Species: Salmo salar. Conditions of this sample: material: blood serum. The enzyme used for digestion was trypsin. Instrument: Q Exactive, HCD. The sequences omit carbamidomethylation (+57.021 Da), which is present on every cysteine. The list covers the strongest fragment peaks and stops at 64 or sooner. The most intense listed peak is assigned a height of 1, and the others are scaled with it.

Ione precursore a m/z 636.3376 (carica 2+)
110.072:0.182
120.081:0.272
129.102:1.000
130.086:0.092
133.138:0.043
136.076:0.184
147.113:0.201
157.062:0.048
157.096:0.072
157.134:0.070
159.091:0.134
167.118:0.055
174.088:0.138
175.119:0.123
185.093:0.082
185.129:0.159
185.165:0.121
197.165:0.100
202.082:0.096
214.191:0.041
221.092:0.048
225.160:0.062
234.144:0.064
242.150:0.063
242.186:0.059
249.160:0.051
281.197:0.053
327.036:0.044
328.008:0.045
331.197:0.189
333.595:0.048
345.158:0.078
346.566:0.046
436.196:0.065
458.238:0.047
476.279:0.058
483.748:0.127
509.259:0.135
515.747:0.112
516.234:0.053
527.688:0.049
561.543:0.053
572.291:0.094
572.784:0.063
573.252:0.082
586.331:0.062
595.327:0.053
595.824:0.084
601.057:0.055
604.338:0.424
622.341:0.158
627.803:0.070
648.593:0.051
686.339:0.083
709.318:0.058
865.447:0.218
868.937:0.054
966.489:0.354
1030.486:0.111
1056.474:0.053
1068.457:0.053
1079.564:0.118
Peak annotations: 175.119 y1 +R, 436.196 y3 +NM(+15.99), 573.252 y4 +H, 686.339 y5 +L, 1030.486 y8 +TGW, 515.747 y8²⁺, 572.291 y9²⁺ +L, 242.186 b2 +KL, 586.331 b5 +TGW, 509.259 y4-CH4SO, 622.341 y5-CH4SO, 865.447 y7-CH4SO, 966.489 y8-CH4SO, 483.748 y8-CH4SO²⁺, 225.160 b2-NH3, 214.191 a2, 604.338 prec-CH4SO²⁺, 110.072 imm(H), 159.091 imm(W)
Ranked matches: {"KLTGWLHNM(+15.99)R": "99%"}
Monoisotopic mass: 1270.6605 Da | Mass error: +0.1 ppm | Share of listed intensity explained: 37% | Bond coverage: 6 of 9 | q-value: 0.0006 | Source protein: Antithrombin-III (antithrombin, Q9PTA8) | Residues whose order the peaks leave open: T3-W5, N8-M9